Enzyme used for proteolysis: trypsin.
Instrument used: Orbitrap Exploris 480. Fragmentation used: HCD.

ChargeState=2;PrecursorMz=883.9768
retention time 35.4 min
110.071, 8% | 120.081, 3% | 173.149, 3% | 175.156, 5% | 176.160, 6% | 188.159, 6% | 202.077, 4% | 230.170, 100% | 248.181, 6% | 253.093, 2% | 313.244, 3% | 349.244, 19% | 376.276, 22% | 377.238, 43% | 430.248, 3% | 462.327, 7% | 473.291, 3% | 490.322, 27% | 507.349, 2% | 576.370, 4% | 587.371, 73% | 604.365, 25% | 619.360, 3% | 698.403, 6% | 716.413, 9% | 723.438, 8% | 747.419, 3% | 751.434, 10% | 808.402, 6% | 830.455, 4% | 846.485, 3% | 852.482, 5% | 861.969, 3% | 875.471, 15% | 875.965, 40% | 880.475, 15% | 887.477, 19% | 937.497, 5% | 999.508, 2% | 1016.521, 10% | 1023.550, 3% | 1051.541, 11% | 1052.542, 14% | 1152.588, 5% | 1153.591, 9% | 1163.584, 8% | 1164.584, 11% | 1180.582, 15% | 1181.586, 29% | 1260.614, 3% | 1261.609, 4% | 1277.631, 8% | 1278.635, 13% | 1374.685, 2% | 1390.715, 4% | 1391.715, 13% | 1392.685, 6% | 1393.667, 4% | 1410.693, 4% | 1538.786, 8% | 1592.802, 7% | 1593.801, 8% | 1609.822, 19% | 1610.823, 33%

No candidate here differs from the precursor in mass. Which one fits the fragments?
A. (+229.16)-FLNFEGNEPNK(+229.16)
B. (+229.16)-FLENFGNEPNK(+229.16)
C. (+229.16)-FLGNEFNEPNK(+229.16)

Option: A; peptide: (+229.16)-FLNFEGNEPNK(+229.16).

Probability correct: 0.99
Assignments:
120.081 → imm F
230.170 → whole tag
349.244 → a1
376.276 → y1
377.238 → b1
462.327 → a2
473.291 → y2-NH3
490.322 → b2
576.370 → a3
587.371 → y3
604.365 → b3
698.403 → y4-H2O
716.413 → y4
723.438 → a4
751.434 → b4
830.455 → y5
852.482 → a5
875.471 → parent-NH3++
880.475 → b5
887.477 → y6
937.497 → b6
1016.521 → y7
1023.550 → a7
1051.541 → b7
1052.542 → b7 isotope
1152.588 → a8
1163.584 → y8
1180.582 → b8
1260.614 → b9-NH3
1261.609 → b9-NH3 isotope
1277.631 → b9
1390.715 → y10